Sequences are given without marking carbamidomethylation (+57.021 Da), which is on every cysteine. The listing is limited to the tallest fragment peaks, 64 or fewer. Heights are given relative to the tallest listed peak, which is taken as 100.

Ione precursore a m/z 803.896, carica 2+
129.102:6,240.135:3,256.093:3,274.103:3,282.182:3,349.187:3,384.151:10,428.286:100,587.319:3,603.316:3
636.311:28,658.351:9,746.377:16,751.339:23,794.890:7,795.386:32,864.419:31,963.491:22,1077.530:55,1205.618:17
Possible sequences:
1) DGTQKNVIDTMQTR - near certain
PTMs: none; Elemental formula: C64H111N21O25S; Share of listed intensity explained: 66%; Bond coverage: 8 of 13; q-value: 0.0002; Source protein: 2-methylisocitrate lyase (prpB, Q88KF6)
Fragment ions:
256.093	b3-H2O
274.103	b3
384.151	b4-H2O
603.316	y10(2+)
636.311	y5
746.377	y13(2+)
751.339	y6
794.890	precursor-H2O(2+)
795.386	precursor-NH3(2+)
864.419	y7
963.491	y8
1077.530	y9
1205.618	y10

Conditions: The sample under study is from Pseudomonas putida KT2440. The sample: strain: PaW85 (KT2440 isogenic); material: whole cells; genotype: truA deletion; medium: M9 glucose + casamino acids; time: mid-log phase. Enzyme: trypsin. Mass spectrometer used: LTQ Orbitrap XL.